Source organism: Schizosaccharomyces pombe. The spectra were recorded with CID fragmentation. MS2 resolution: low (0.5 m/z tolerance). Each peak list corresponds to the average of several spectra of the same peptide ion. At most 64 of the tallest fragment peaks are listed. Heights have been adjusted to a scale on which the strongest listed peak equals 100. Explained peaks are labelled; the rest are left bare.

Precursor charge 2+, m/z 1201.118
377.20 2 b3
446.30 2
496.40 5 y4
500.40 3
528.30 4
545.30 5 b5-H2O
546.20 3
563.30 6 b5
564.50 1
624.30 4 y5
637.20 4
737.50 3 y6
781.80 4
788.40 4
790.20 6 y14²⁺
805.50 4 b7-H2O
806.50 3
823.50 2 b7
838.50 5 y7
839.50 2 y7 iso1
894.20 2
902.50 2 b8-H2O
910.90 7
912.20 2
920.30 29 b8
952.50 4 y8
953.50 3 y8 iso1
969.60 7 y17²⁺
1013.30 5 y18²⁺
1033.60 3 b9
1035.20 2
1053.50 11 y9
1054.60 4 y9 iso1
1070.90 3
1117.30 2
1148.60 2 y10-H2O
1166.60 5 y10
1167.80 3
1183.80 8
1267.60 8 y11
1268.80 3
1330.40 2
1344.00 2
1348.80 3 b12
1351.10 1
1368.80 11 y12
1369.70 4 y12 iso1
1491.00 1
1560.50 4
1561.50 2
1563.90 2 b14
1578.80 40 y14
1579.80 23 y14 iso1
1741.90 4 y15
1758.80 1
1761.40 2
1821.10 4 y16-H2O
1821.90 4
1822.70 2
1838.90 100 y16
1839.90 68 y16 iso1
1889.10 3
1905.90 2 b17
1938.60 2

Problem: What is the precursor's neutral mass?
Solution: 2400.221 Da; that is (m/z − 1.00728) times 2.

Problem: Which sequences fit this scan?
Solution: FNDSVPYPLTTLTNTLQFTTK
Match confidence: 99%
Alternative assignments: -

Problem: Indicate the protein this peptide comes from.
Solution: Probable coatomer subunit gamma (sec21, P87140), residues 744 to 764.